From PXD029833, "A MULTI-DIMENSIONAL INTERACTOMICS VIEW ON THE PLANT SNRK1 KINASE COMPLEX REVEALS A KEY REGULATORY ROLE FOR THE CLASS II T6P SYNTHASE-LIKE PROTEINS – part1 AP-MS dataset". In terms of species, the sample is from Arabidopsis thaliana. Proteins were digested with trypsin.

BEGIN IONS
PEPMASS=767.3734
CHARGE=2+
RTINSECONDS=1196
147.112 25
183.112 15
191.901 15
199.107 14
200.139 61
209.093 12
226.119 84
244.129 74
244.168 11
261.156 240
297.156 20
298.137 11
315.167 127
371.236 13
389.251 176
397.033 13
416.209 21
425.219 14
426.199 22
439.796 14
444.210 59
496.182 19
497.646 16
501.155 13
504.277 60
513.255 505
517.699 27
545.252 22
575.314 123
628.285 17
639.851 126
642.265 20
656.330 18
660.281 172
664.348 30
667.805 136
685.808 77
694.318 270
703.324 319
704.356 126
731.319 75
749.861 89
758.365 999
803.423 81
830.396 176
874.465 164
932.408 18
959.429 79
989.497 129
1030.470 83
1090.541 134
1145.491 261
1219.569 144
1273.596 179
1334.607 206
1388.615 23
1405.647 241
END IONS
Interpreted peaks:
147.112  y1
183.112  b2-NH3
200.139  b2
244.129  y2-NH3
261.156  y2
297.156  b3-H2O
298.137  b3-NH3
315.167  b3
389.251  y3
426.199  b4-H2O
444.210  b4
504.277  y4
545.252  b5
575.314  y5
628.285  b12-H2O++
642.265  b6-H2O
660.281  b6
667.805  y12++
685.808  b13-NH3++
694.318  b13++
703.324  y13++
704.356  y6
731.319  b7
758.365  precursor-H2O++
803.423  y7
830.396  b8
874.465  y8
959.429  b9
989.497  y9
1030.470  b10
1090.541  y10
1145.491  b11
1219.569  y11
1273.596  b12
1334.607  y12
1388.615  y13-NH3
1405.647  y13
Plausible peptides:
- KADETDAVEADKNK	99%
PTMs: none
Formula: C62H104N18O27
Monoisotopic mass: 1532.7318 Da
Bond coverage: 13 of 13
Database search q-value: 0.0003
Neutral mass: 1532.732 Da
Residues the ladder does not order: none